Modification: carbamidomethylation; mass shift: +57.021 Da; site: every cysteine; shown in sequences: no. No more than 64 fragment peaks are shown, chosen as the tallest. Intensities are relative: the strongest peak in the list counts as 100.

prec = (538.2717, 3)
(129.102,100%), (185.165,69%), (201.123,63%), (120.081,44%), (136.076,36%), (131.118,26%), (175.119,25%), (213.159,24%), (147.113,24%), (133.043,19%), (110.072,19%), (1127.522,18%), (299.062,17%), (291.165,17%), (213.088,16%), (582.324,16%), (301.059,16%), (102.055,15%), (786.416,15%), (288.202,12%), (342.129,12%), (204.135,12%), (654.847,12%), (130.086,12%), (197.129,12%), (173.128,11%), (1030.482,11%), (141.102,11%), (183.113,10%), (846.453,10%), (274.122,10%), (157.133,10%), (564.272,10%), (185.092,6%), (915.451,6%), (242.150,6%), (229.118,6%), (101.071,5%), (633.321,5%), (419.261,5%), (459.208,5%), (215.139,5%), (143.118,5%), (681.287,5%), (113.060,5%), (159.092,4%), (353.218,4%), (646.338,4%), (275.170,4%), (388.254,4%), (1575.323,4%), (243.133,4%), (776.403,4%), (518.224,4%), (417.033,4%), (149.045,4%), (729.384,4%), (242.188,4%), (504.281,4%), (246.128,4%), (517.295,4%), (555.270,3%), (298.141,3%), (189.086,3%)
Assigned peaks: 147.113 = y(1) +K, 204.135 = y(2) +G, 291.165 = y(3) +S, 419.261 = y(4) +K, 582.324 = y(5) +Y, 729.384 = y(6) +F, 786.416 = y(7) +G, 915.451 = y(8) +E, 1030.482 = y(9) +D, 1127.522 = y(10) +P, 564.272 = y(10)^2, 213.159 = b(2) +LV, 129.102 = y(1)-18, 130.086 = y(1)-17, 555.270 = y(10)-18^2, 185.165 = a(2), 342.129 = PDE internal, 102.055 = Imm-E, 120.081 = Imm-F, 133.043 = Imm-C(cam), 136.076 = Imm-Y
Best hit: LVICPDEGFYKSGK [confident, 99%]
Calculated monoisotopic mass: 1611.7967 Da; Order not shown by the fragments: L1-V2, I3-C4

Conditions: Sample source (organism): Homo sapiens. Conditions of this sample: material: peripheral blood mononuclear cells; treatment: inflammatory stimulation; extract: cytoplasmic protein fraction; method: Q Exactive, shotgun LC-MS/MS. The protein sample was treated with trypsin for digestion. Fragmentation mode: HCD.